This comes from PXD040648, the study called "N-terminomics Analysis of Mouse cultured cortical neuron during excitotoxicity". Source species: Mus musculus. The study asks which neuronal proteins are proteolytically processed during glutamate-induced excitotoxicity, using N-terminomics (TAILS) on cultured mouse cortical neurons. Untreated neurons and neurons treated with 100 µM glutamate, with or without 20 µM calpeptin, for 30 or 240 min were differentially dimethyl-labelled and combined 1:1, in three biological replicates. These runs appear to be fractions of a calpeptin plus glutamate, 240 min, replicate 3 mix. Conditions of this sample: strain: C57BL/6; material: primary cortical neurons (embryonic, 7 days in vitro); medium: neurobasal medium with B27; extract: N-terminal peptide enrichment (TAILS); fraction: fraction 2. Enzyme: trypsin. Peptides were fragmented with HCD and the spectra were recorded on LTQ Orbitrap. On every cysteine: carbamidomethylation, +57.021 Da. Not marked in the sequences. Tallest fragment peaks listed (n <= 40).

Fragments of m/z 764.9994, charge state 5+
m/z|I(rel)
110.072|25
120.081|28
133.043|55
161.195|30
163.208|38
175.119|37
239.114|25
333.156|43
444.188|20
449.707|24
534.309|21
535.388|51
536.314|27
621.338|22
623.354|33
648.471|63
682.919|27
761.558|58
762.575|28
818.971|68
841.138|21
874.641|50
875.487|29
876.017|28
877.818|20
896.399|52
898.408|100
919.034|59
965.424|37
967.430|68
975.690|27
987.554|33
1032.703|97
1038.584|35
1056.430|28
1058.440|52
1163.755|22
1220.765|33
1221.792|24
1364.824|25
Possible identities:
1. [+32.0564]-K[+32.0564]ESESCDCLQGFQLTHSLGGGTGSGMGTLLISK[+32.0564]IR (low)
Fragment assignments: y1 +R 175.119; y4 +SK[+32.0564]I 535.388; y5 +I 648.471; y6 +L 761.558; y7 +L 874.641; y8 +T 975.690; y9 +G 1032.703; y10 +M 1163.755; y11 +G 1220.765; y13 +GS 1364.824; y13++ 682.919; y17++ 818.971; y19++ +SL 919.034; y20++ +H 987.554; int(TH) 239.114; int(QGF) 333.156; immonium H 110.072; immonium F 120.081; immonium C(cam) 133.043